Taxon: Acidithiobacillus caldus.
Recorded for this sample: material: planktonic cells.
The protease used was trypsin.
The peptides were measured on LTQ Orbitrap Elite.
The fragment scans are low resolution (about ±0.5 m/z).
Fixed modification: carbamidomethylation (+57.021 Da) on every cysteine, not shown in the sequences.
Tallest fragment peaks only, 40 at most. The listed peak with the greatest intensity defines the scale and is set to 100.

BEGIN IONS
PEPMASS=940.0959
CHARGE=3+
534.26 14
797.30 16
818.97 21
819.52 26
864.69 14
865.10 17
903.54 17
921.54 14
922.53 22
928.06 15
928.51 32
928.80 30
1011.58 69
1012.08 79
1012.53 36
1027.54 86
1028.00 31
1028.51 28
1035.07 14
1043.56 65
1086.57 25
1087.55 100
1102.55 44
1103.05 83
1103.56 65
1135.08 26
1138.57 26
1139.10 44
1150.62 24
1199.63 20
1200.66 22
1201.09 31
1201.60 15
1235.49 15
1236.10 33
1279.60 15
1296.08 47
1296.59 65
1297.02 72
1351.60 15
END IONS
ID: DLANEPGNVCTPTWLAEQAEAMASSR
Certainty: 0.60
Close rivals: anything else, 0.40
Neutral mass: 2817.266 Da
Fragment matches:
  534.26 y5-NH3
  1138.57 y21++
  1150.62 y11
  1235.49 b23++
  1296.08 y24++
  1351.60 b13-H2O